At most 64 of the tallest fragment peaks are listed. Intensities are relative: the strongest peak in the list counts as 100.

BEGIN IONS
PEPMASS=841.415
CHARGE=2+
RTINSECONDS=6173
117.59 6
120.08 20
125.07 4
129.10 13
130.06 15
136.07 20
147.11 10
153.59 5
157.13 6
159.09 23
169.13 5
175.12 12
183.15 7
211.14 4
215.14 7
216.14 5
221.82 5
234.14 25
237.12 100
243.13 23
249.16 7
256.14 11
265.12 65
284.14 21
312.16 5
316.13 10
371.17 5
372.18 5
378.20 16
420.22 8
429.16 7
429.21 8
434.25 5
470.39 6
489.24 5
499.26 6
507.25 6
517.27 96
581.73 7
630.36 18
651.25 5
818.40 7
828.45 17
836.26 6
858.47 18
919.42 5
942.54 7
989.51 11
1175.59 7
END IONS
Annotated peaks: 147.11 is y1, 234.14 is y2, 420.22 is y3, 517.27 is y4, 630.36 is y5, 858.47 is y7, 989.51 is y8, 1175.59 is y9, 265.12 is b2, 378.20 is b3, 507.25 is b4, 129.10 is y1-H2O, 216.14 is y2-H2O, 499.26 is y4-H2O, 489.24 is b4-H2O, 237.12 is a2, 183.15 is internal LP-CO, 211.14 is internal LP, 215.14 is internal LE-CO, 243.13 is internal LE, 256.14 is internal PW-CO, 284.14 is internal PW, 316.13 is internal EW, 371.17 is internal PWS, 429.21 is internal LEW, 136.07 is immonium Y, 159.09 is immonium W
Shortlist: {"TYLEWMVELPWSK": "99%"}
Modifications: none
Share of listed intensity explained: 77%
Cleavages seen: 10 of 12
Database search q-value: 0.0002
Organism: Nitrospira moscoviensis

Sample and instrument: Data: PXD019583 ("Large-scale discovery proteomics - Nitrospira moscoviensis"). Material from Nitrospira moscoviensis was analysed. Protease used: trypsin. Acquisition was done on Q Exactive.